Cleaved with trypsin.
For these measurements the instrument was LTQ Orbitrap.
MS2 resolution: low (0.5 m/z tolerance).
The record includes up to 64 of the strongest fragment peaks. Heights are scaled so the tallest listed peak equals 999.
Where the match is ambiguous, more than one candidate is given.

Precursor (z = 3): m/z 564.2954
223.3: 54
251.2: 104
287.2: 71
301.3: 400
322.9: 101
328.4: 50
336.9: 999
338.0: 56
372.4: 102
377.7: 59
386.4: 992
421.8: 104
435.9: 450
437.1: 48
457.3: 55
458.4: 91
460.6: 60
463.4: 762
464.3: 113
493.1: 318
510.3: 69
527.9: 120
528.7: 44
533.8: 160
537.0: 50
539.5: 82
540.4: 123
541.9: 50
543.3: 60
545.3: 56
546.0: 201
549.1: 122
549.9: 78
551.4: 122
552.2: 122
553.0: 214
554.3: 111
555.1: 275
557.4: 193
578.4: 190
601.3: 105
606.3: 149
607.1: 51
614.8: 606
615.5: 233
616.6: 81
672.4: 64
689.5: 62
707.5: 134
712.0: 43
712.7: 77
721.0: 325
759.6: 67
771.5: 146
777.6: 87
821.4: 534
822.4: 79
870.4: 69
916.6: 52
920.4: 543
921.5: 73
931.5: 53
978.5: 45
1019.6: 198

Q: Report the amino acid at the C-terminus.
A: Residue: arginine (R).

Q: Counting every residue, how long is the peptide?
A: 15 residues in total.

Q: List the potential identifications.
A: HIVNHAVVNEDPNAR[+6.0201] 99%

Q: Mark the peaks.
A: 463.4 (y4), 578.4 (y5), 707.5 (y6), 821.4 (y7), 920.4 (y8), 1019.6 (y9), 510.3 (y9++), 546.0 (y10++), 777.6 (y14++), 251.2 (b2), 601.3 (b5), 301.3 (b5++), 672.4 (b6), 336.9 (b6++), 771.5 (b7), 386.4 (b7++), 435.9 (b8++), 493.1 (b9++), 557.4 (b10++), 689.5 (y6-H2O), 223.3 (a2), 822.4 (y7 isotope), 921.5 (y8 isotope)

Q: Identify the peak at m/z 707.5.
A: It is y6 at m/z 707.5: the last 6 residues (EDPNAR), charge 1+.

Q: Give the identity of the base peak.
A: The signal at m/z 336.9 is annotated b6++: the first 6 residues (HIVNHA), charge 2+.